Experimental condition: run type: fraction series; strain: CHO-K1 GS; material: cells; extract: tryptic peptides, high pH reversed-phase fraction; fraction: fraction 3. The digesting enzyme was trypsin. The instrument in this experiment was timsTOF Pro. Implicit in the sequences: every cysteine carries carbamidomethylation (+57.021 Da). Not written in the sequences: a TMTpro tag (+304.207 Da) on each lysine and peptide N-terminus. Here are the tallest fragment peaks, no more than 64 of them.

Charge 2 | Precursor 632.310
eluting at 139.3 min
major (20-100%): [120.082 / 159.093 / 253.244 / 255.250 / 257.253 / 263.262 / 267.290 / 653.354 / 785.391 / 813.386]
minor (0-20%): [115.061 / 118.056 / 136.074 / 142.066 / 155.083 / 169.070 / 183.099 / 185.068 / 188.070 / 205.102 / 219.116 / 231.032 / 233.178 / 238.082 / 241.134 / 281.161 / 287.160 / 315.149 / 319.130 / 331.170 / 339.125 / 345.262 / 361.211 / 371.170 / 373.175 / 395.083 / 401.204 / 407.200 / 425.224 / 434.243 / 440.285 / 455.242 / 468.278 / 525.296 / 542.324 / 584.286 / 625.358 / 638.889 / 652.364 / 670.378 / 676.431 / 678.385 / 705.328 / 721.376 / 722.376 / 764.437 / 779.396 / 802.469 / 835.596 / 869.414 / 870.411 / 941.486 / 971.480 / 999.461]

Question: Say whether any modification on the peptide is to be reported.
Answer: None to report.

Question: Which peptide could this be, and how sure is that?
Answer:
1. YGQCWVF 85%

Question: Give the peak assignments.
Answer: immonium F = 120.082, immonium Y = 136.074, immonium W = 159.093, a(1) = 440.285, b(1) = 468.278, b(2) = 525.296, a(3) = 625.358, b(3) = 653.354, a(4) = 785.391, b(4) = 813.386, b(5) = 999.461

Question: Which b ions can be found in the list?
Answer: b1, b2, b3, b4 and b5.